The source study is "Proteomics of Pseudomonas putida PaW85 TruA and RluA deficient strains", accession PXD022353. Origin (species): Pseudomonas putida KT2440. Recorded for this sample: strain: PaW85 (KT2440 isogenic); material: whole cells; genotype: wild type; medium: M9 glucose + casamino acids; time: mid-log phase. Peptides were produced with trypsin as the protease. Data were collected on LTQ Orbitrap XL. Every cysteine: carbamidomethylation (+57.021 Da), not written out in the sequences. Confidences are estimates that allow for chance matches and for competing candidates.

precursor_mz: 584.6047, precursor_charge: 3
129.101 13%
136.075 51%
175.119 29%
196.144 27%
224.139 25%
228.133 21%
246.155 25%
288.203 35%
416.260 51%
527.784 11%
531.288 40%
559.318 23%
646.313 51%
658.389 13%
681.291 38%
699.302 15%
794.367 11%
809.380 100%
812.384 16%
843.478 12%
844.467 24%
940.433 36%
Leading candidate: HNSSVSSLMYDDGLAR
Match probability: 0.99
Mods: none
Precursor mass error: -1.2 ppm
Cleavages seen: 8 of 15
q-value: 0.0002
Taxon: Pseudomonas putida
Measured neutral mass: 1750.792 Da
Stretches of unproven order: H1-S7, G13-L14
Annotated peaks: y1 = 175.119 | y2 = 246.155 | y4 = 416.260 | y5 = 531.288 | y6 = 646.313 | y7 = 809.380 | b7 = 699.302 | b8 = 812.384 | b7-H2O = 681.291 | b8-H2O = 794.367 | immonium Y = 136.075